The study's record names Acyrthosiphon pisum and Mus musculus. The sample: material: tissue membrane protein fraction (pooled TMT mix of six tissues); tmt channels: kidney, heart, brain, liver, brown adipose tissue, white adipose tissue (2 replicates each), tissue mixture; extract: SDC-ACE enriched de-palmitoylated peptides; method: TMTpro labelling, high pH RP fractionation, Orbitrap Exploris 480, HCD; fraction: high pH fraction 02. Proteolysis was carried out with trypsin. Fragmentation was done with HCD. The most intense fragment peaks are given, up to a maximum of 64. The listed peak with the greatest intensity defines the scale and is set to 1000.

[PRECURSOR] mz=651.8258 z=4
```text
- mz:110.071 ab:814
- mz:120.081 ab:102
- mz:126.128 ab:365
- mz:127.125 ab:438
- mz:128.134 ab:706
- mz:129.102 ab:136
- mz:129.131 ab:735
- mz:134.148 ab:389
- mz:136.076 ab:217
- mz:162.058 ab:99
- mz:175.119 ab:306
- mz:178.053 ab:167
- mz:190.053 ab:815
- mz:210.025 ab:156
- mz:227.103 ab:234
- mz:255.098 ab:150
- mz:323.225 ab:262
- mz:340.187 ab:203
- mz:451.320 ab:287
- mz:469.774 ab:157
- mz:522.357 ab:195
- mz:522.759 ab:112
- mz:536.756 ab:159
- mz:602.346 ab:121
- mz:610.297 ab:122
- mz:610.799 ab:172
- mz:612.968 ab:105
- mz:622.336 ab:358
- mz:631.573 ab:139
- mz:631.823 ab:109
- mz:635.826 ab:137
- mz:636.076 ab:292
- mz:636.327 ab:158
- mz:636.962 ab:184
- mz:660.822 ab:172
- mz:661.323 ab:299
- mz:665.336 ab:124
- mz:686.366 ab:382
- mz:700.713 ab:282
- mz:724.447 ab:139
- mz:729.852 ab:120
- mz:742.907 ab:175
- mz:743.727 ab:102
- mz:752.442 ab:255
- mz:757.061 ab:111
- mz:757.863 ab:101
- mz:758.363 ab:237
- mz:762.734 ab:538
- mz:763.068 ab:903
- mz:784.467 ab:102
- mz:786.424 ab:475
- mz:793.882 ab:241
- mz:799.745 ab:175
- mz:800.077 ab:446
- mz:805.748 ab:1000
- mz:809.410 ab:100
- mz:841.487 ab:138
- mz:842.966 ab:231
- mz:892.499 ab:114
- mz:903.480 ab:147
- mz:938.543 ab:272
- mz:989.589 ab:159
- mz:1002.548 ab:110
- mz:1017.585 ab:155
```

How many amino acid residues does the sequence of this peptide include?
A total of 22 residues.

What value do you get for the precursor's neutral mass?
Multiplying (m/z − 1.00728) by 4 gives a neutral mass of 2603.274 Da.

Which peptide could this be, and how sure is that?
[Acetyl]-M[Oxidation]EGEC[Carbamidomethyl]RVLSIQSHVVRGYVGNR 99%

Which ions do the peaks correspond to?
| m/z | ion |
|---|---|
| 175.12 | y1 |
| 665.34 | y6 |
| 622.34 | y11^2+ |
| 686.37 | y12^2+ |
| 742.91 | y13^2+ |
| 786.42 | y14^2+ |
| 842.97 | y15^2+ |
| 892.50 | y16^2+ |
| 700.71 | y18^3+ |
| 743.73 | y19^3+ |
| 762.73 | y20^3+ |
| 805.75 | y21^3+ |
| 190.05 | b1 |
| 903.48 | y8-NH3 |
| 1002.55 | y9-NH3 |
| 255.10 | b2-CH4SO |
| 162.06 | a1 |
| 635.83 | precursor-CH4SO^4+ |
| 110.07 | imm. H |
| 136.08 | imm. Y |
| 636.08 | precursor-CH4SO^4+ isotope |
| 636.33 | precursor-CH4SO^4+ 2nd isotope |
| 763.07 | y20^3+ isotope |

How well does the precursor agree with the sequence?
That is an error of +1.7 ppm, since the calculated m/z is 651.8247.

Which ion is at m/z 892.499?
Peak at m/z 892.499, assigned y16^2+: the last 16 residues (VLSIQSHVVRGYVGNR), charge 2+.